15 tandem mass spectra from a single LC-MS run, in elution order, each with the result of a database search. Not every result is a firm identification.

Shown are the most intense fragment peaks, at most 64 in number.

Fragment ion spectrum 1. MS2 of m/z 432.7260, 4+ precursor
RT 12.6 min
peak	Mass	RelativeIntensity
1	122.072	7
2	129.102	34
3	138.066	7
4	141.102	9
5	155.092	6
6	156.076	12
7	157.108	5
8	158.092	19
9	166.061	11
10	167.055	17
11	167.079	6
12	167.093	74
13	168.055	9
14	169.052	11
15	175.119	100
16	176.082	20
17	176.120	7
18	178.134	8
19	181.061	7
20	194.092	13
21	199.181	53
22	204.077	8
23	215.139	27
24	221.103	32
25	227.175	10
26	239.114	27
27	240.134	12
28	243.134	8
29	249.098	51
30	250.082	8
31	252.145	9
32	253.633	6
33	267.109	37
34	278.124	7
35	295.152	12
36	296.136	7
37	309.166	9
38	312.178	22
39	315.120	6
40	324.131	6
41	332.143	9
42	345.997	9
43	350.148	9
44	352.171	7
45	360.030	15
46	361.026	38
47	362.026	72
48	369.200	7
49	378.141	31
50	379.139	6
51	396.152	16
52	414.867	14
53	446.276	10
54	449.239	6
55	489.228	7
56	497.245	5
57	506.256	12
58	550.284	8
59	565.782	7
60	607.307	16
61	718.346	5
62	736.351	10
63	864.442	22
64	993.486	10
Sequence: ILLEEHEKETH(+57.02)HR, probability 60%; ILLEEHEKETHH(+57.02)R, probability 15%
The fragments leave the site open.
Ion assignments for the first candidate: 157.11 = y1-H2O, 158.09 = y1-NH3, 175.12 = y1, 176.12 = y1 isotope, 199.18 = a2, 227.18 = b2, 253.63 = y3++, 295.15 = y2-NH3, 312.18 = y2, 378.14 = internal EEH-H2O, 396.15 = internal EEH, 489.23 = y3-NH3, 497.25 = y7++, 506.26 = y3, 565.78 = y8++, 607.31 = y4, 718.35 = y5-H2O, 736.35 = y5, 864.44 = b7, 993.49 = y7

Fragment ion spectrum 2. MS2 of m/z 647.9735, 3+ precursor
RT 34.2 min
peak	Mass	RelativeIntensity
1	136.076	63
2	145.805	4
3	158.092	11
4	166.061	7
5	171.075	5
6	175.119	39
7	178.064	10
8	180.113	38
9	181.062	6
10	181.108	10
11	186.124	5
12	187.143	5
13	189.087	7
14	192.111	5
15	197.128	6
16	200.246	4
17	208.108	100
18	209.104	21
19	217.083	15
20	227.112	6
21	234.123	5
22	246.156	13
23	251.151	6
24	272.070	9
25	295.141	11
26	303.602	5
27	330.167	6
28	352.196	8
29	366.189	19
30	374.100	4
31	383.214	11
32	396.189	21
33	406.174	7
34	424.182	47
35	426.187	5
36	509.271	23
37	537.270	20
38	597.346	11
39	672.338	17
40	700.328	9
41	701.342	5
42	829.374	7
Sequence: QPS(-18.01)ELYEC(+57.02)QLDTIHAR, probability 30%; QPSELYEC(+57.02)QLD(-18.01)TIHAR, probability 25%; QPSE(-18.01)LYEC(+57.02)QLDTIHAR, probability 15%; QPSELYE(-18.01)C(+57.02)QLDTIHAR, probability 15%
The fragments leave the site open.
Ion assignments for the first candidate: 136.08 = imm. Y, 158.09 = y1-NH3, 175.12 = y1, 181.11 = internal HA-CO, 189.09 = internal DT-CO, 192.11 = y3++, 208.11 = b2-H2O, 209.10 = internal HA, 217.08 = internal DT, 246.16 = y2, 251.15 = internal IH, 295.14 = b3, 330.17 = internal LDT, 352.20 = internal TIH, 366.19 = y3-NH3, 383.21 = y3, 396.19 = a4, 406.17 = b4-H2O, 424.18 = b4, 509.27 = a5, 537.27 = b5, 597.35 = y5, 672.34 = a6, 700.33 = b6, 829.37 = b7

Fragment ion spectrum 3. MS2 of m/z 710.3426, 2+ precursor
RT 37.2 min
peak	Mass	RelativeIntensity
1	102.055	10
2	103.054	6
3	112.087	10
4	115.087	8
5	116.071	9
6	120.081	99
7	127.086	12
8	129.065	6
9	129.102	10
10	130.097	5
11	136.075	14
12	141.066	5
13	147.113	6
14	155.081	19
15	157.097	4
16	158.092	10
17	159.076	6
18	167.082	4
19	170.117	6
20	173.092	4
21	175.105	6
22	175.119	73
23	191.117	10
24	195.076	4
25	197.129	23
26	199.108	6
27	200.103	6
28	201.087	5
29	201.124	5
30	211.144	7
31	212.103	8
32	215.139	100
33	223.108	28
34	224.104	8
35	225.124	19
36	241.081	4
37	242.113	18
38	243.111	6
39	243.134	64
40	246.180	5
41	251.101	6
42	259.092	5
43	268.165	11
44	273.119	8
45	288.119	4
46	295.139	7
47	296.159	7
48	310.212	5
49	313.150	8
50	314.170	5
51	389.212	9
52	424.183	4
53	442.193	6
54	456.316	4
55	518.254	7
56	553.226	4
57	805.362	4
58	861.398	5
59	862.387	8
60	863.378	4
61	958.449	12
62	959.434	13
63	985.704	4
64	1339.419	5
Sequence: ELAFPGSAQ(+0.98)EVDR, probability 95%
Calculated mass: 1418.6678 Da
Error: +2.0 ppm
Ion assignments: 102.06 = a1, 112.09 = imm. R-NH3, 120.08 = imm. F, 127.09 = internal PG-CO, 141.07 = internal SA-H2O, 155.08 = internal PG, 158.09 = y1-NH3, 159.08 = internal SA, 173.09 = internal AQ(+0.98)-CO, 175.12 = y1, 201.09 = internal AQ(+0.98), 215.14 = a2, 224.10 = internal PGS-H2O, 225.12 = b2-H2O, 241.08 = internal Q(+0.98)E-H2O, 242.11 = internal PGS, 243.13 = b2, 259.09 = internal Q(+0.98)E, 273.12 = y2-NH3, 288.12 = internal SAQ(+0.98), 296.16 = b3-H2O, 313.15 = internal PGSA, 314.17 = b3, 389.21 = y3, 442.19 = internal PGSAQ(+0.98), 518.25 = y4, 805.36 = y7, 862.39 = y8, 959.43 = y9

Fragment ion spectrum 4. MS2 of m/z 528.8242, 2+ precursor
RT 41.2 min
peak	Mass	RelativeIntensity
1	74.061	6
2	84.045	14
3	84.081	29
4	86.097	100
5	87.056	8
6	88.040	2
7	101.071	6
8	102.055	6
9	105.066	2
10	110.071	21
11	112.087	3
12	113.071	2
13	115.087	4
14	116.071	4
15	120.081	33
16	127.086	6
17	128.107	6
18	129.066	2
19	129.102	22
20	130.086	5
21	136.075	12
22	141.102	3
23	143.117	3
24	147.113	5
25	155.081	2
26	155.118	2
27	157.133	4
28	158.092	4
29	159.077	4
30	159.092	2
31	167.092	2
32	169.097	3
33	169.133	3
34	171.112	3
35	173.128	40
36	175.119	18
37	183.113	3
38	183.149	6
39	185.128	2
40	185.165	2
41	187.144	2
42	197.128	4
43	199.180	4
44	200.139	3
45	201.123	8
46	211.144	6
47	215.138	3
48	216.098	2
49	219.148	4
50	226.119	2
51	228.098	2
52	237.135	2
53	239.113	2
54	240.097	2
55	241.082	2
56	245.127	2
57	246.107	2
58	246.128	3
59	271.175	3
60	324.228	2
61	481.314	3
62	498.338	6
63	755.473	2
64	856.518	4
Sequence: SITGSLPLIR, probability 45%
Ion assignments: 74.06 = imm. T, 86.10 = imm. L/I, 112.09 = imm. R-NH3, 158.09 = y1-NH3, 159.08 = internal TG, 173.13 = a2, 175.12 = y1, 183.11 = b2-H2O, 183.15 = internal LP-CO, 187.14 = internal IT-CO, 197.13 = internal IT-H2O, 201.12 = b2, 211.14 = internal LP, 215.14 = internal IT, 228.10 = internal TGS-H2O, 246.11 = internal TGS, 271.18 = y2-NH3, 324.23 = internal LPL, 481.31 = y4-NH3, 498.34 = y4, 755.47 = y7, 856.52 = y8

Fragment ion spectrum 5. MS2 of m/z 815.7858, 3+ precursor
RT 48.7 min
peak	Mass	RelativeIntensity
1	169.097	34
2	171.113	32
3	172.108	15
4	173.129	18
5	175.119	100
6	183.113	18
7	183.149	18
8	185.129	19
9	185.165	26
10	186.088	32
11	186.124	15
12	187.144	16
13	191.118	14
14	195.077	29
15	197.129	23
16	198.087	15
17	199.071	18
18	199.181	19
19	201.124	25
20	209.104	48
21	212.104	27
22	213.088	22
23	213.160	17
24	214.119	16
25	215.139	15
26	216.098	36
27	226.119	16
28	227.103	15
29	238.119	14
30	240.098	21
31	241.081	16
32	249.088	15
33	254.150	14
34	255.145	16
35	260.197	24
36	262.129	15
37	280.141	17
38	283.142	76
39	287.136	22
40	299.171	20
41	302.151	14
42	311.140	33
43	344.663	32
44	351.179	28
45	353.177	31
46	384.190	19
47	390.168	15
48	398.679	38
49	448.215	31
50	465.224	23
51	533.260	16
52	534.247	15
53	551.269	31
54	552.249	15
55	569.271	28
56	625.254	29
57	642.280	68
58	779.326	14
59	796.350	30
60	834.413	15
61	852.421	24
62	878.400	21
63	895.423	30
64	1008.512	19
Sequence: HAAANC(+57.02)K(+43.01)VLVVANPANTNALILK, probability 40%
Ion assignments: 187.14 = y3++, 209.10 = b2, 214.12 = internal AAA, 260.20 = y2, 262.13 = b3-H2O, 280.14 = b3, 283.14 = internal ANP, 287.14 = internal ANT, 299.17 = internal NAL, 351.18 = b4, 384.19 = internal PANT, 390.17 = b7-NH3++, 398.68 = b7++, 448.22 = b8++, 465.22 = b5, 569.27 = internal PANTNA, 625.25 = b6, 779.33 = b7-NH3, 796.35 = b7, 878.40 = b8-NH3, 895.42 = b8, 1008.51 = b9

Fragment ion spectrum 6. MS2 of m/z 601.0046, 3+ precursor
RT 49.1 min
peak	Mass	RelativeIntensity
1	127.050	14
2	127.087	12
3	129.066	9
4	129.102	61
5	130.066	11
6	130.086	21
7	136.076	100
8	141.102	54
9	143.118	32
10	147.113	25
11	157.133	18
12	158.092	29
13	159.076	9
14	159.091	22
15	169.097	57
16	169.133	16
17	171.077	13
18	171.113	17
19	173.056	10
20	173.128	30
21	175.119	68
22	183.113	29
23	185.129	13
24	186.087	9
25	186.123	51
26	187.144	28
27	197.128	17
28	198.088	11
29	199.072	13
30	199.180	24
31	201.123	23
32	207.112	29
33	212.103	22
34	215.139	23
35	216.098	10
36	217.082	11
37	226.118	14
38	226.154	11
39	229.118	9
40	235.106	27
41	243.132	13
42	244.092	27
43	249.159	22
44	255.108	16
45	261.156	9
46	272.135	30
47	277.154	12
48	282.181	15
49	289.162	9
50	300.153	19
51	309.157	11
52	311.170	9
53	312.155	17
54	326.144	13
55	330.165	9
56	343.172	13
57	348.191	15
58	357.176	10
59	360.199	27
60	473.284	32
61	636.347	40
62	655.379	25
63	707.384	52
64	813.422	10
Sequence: unknown

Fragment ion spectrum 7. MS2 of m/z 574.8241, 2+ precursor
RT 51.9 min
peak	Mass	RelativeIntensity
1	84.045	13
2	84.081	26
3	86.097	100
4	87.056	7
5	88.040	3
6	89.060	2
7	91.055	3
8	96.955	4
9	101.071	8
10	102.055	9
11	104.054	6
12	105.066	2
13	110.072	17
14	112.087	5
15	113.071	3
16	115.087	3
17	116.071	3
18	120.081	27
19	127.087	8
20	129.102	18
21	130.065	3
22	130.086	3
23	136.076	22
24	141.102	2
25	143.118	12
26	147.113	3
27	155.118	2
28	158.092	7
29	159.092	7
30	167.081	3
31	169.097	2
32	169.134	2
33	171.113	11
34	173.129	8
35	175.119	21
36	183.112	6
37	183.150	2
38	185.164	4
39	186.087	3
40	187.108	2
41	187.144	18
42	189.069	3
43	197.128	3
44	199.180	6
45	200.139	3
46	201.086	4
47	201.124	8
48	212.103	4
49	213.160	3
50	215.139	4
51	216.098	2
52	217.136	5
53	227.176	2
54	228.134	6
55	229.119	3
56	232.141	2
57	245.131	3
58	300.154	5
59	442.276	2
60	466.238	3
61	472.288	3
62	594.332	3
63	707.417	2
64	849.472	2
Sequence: none found

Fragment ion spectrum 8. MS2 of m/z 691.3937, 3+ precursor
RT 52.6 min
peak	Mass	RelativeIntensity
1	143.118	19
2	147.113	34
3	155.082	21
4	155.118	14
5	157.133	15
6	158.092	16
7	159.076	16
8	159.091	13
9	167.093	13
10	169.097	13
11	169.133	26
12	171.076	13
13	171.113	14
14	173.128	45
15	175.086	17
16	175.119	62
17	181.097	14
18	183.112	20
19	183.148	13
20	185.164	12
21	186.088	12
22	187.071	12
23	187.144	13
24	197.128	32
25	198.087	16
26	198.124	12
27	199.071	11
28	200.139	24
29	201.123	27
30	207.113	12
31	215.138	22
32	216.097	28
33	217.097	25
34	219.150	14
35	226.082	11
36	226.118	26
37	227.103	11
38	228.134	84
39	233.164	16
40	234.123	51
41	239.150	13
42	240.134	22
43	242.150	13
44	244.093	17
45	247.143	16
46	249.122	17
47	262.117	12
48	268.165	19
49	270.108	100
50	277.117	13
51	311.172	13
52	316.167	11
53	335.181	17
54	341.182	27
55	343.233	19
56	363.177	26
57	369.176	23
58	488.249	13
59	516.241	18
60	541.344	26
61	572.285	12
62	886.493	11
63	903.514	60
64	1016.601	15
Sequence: (+27.99)-AKLTPGDVFVIPAGHPVAVR, probability 20%; AK(+27.99)LTPGDVFVIPAGHPVAVR, probability 15%
The fragments leave the site open.
Ion assignments for the first candidate: 158.09 = y1-NH3, 171.11 = b3++, 175.12 = y1, 200.14 = a2, 226.12 = internal PAG, 228.13 = b2, 268.17 = internal PVA, 270.11 = internal PGD, 343.23 = internal KLT, 363.18 = internal PAGH, 369.18 = internal PGDV, 516.24 = internal PGDVF, 541.34 = y5, 886.49 = y9-NH3, 903.51 = y9, 1016.60 = y10

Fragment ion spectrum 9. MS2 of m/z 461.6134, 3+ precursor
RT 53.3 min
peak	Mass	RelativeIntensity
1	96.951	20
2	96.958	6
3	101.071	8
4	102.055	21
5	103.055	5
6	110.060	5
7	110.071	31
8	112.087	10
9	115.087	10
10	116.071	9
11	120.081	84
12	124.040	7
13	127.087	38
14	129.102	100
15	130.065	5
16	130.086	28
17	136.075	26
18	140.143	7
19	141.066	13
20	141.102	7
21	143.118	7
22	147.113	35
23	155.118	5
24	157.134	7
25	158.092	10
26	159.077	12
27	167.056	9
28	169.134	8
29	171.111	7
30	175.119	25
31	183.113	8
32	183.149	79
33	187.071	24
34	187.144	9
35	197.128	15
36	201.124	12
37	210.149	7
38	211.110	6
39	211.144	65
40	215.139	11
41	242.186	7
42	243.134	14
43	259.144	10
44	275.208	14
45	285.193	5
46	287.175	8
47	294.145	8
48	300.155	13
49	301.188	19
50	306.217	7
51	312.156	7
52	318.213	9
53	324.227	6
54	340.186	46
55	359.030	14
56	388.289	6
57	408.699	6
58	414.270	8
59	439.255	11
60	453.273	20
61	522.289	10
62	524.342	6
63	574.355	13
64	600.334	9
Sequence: none found

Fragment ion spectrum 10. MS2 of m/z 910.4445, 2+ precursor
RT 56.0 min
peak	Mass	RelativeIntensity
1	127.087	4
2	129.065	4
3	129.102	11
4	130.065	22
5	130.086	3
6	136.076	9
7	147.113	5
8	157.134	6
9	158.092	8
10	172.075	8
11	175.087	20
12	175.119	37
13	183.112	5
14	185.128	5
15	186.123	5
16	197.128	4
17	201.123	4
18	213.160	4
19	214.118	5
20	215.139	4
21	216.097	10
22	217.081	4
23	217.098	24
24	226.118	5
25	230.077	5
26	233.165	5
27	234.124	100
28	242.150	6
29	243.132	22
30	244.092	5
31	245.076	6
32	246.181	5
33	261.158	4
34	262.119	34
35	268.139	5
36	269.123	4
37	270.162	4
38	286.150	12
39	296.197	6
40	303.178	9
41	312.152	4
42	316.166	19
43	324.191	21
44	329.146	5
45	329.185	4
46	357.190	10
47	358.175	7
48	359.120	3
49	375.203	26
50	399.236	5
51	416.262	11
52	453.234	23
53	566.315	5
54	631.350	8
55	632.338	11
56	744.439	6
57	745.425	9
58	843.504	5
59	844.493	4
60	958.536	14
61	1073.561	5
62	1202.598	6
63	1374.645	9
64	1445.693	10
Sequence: NFLAGEEDNVISQVER, probability 70%
Ion assignments: 158.09 = y1-NH3, 175.12 = y1, 234.12 = a2, 242.15 = internal LAG, 262.12 = b2, 286.15 = y2-H2O, 329.15 = internal DNV, 357.19 = b3-H2O, 358.18 = b3-NH3, 359.12 = internal EDN, 375.20 = b3, 1374.65 = y12, 1445.69 = y13

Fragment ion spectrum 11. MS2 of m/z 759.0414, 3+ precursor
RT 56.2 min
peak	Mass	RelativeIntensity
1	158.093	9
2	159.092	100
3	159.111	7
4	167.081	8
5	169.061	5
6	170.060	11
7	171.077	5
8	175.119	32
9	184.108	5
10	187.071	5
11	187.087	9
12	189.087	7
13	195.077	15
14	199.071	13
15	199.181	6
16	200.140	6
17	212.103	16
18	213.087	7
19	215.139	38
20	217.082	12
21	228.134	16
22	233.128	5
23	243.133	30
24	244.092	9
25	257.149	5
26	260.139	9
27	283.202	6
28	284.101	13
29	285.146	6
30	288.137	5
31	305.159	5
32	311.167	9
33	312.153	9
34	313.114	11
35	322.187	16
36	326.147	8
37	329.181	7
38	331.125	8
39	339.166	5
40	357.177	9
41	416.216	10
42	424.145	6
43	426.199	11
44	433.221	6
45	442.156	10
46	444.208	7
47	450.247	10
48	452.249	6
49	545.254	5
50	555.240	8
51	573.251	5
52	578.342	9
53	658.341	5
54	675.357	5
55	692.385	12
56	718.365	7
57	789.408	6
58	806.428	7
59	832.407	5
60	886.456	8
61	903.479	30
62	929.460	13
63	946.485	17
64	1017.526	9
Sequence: none found

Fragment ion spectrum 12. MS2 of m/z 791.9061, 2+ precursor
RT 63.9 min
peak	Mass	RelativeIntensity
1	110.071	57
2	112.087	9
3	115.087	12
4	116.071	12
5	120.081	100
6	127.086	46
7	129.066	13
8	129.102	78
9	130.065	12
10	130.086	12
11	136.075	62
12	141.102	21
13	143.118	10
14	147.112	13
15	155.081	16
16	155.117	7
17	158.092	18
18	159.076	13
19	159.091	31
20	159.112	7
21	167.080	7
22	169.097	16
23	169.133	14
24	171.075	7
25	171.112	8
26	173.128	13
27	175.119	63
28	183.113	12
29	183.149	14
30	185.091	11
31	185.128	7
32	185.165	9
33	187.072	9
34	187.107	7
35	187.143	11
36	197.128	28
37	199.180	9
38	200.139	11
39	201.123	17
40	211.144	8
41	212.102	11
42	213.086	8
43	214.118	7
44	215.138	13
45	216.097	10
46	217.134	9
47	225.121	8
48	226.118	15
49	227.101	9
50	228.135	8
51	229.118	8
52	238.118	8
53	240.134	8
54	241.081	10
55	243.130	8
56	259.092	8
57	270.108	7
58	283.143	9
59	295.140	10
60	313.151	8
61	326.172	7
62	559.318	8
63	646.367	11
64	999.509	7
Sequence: APSQISPVEDAEALR, probability 35%
Ion assignments: 112.09 = imm. R-NH3, 141.10 = a2, 158.09 = y1-NH3, 169.10 = b2, 175.12 = y1, 228.14 = a3, 238.12 = b3-H2O, 559.32 = y5, 999.51 = y9

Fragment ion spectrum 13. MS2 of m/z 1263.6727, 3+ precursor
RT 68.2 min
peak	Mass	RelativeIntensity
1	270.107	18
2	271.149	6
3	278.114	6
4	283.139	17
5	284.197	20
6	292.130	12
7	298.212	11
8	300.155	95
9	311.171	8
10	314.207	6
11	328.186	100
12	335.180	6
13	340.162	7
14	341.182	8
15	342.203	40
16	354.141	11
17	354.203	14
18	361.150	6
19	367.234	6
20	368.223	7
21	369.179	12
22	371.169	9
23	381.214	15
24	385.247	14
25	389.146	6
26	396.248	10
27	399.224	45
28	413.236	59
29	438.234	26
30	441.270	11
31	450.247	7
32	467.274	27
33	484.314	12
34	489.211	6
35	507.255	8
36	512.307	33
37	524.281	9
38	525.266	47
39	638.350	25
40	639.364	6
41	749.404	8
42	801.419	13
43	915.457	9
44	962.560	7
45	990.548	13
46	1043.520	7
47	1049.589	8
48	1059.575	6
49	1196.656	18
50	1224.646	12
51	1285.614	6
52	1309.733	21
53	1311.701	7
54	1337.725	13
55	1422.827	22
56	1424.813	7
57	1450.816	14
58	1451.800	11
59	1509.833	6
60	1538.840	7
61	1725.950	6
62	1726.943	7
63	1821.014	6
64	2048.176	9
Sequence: VLDLAIPVNRPGQLQSFLLSGNK(+43.01)NQQNYLSGFSK, probability 30%
Ion assignments: 283.14 = internal PGQ, 292.13 = internal SGF, 298.21 = internal LAI, 300.16 = internal DLA, 311.17 = internal PVN, 314.21 = internal LLS, 328.19 = b3, 342.20 = internal LDL, 371.17 = internal NQQ, 381.21 = y3, 413.24 = internal LDLA, 438.23 = y4, 441.27 = b4, 467.27 = internal PVNR, 484.31 = a5, 507.26 = y5-H2O, 512.31 = b5, 524.28 = internal PGQLQ, 525.27 = y5, 638.35 = y6, 801.42 = y7, 915.46 = y8, 1043.52 = y9, 1285.61 = y11, 1309.73 = b24++

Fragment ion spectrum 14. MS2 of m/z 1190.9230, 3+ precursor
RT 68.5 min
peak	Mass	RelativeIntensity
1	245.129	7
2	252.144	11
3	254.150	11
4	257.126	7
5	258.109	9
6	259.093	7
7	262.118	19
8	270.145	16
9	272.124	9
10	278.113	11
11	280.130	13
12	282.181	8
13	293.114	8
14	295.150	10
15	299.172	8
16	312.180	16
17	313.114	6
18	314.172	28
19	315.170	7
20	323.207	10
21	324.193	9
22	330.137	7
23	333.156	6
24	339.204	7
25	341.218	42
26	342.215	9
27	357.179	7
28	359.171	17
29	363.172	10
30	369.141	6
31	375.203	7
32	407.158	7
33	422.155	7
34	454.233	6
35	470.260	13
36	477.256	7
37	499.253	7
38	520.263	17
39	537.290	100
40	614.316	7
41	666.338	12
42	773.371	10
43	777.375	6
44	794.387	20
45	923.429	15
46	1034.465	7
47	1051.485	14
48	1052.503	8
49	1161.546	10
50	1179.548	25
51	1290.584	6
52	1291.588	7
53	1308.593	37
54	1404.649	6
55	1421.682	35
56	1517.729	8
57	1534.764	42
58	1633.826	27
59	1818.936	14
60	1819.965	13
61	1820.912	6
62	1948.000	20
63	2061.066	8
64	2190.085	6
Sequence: NILEAAFNTNYEEIEK(+58.01)VLLEQQEQEPQHR, probability 35%
Ion assignments: 257.13 = internal QQ, 258.11 = internal EQ, 259.09 = internal EE, 262.12 = internal FN, 272.12 = internal EAA, 278.11 = internal NY, 293.11 = internal YE, 295.15 = y2-NH3, 312.18 = y2, 314.17 = internal LEA, 323.21 = b3-H2O, 324.19 = b3-NH3, 333.16 = internal AFN, 341.22 = b3, 407.16 = internal NYE, 422.16 = internal YEE, 470.26 = b4, 499.25 = internal LEQQ, 520.26 = y4-NH3, 537.29 = y4, 666.34 = y5, 777.38 = y6-NH3, 794.39 = y6, 923.43 = y7, 1034.47 = y8-NH3, 1051.49 = y8, 1161.55 = y9-H2O, 1179.55 = y9, 1290.58 = y10-H2O, 1291.59 = y10-NH3, 1308.59 = y10, 1404.65 = y11-NH3, 1421.68 = y11, 1517.73 = b25++, 1534.76 = y12, 1633.83 = y13

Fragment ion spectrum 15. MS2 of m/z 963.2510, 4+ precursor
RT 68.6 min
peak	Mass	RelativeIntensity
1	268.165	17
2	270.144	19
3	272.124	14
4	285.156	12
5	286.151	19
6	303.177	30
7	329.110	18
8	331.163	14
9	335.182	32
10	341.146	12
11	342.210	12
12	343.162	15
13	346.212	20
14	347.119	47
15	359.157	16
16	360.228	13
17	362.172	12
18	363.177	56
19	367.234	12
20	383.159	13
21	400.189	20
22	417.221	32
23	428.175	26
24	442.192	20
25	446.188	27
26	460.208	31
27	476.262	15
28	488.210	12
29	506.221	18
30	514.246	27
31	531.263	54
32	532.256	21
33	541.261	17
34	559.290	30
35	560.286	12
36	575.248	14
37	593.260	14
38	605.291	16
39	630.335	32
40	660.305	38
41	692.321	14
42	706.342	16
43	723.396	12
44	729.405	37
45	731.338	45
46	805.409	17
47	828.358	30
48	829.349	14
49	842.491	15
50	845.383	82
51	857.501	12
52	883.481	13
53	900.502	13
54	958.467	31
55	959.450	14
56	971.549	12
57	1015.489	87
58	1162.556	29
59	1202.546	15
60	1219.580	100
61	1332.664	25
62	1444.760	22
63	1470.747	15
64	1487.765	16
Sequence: not identified

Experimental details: Proteolysis was carried out with trypsin. Fragmentation was done with HCD.